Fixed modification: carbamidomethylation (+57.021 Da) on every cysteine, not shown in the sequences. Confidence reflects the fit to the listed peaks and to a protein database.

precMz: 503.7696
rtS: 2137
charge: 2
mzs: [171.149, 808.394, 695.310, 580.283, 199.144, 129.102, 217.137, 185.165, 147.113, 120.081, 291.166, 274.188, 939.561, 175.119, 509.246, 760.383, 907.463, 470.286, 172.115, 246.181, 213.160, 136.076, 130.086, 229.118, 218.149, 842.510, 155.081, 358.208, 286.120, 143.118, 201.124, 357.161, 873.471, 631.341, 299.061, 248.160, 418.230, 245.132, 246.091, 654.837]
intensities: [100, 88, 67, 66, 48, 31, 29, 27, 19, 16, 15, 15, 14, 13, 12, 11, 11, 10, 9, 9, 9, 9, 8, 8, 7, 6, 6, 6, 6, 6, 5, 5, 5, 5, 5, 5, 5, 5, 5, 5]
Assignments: y1 +R = 175.119; y4 +GNY = 509.246; y5 +A = 580.283; y6 +D = 695.310; y7 +I = 808.394; y8 +V = 907.463; b2 +VV = 199.144; a2 = 171.149; int. VI-CO = 185.165; int. ID-CO = 201.124; int. VI = 213.160; int. ID = 229.118; imm Y = 136.076
Best candidate: VVIDAGNYR
Estimated confidence: 99%
Formula: C44H71N13O14
Calculated mass: 1005.5243 Da
Precursor mass error: +0.3 ppm
Intensity explained: 63%
Backbone bonds with an ion: 6 of 8
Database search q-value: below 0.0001
From protein: RNA-binding protein KhpB (khpB, H9UCU2)
Species: Fervidobacterium pennivorans
Neutral mass: 1005.525 Da
Specificity: one end was not made by the enzyme
Stretches of unproven order: G6-Y8

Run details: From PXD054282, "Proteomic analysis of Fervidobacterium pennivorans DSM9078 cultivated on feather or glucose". Sample: Fervidobacterium pennivorans DSM 9078. Sample details: strain: DSM 9078; genome: CP003260. Proteins were proteolysed with trypsin. Acquisition was done on Orbitrap Exploris 480.